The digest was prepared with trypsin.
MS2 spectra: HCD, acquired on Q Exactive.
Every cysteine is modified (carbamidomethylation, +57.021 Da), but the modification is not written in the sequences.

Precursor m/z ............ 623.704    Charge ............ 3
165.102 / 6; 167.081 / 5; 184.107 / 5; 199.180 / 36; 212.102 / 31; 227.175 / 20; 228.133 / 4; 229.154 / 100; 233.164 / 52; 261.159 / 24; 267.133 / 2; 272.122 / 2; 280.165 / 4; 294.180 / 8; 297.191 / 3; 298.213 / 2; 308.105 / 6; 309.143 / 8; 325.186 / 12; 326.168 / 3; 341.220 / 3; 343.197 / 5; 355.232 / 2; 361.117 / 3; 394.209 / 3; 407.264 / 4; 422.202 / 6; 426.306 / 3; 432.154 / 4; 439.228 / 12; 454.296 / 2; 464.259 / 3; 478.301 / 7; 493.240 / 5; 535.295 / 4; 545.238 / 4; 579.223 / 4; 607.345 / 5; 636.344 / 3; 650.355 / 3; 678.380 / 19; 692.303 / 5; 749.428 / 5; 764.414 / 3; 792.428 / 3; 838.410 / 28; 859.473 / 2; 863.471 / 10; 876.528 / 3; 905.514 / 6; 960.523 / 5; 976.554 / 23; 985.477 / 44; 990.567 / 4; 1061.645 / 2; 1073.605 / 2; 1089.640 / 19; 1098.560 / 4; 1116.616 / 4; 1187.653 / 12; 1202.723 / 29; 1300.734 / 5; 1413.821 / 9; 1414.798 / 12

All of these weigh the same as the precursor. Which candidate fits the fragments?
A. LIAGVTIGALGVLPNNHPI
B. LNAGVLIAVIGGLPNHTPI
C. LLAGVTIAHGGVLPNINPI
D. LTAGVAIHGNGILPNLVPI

Pick C, LLAGVTIAHGGVLPNINPI. Matched b and y ion counts: 7 for A, 2 for B, 11 for C and 2 for D.

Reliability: 99%
Fragment annotation:
ion	m/z
a2	199.180
b2	227.175
internal AGV	228.133
y2	229.154
b3	298.213
y3-H2O	325.186
y3-NH3	326.168
internal LAGV	341.220
y3	343.197
b4	355.232
a5	426.306
internal PNIN	439.228
b5	454.296
y6-NH3	650.355
y15-NH3 2+	749.428
b9	876.528
b11	990.567
a12	1061.645
b12	1089.640
b13	1202.723
b15	1413.821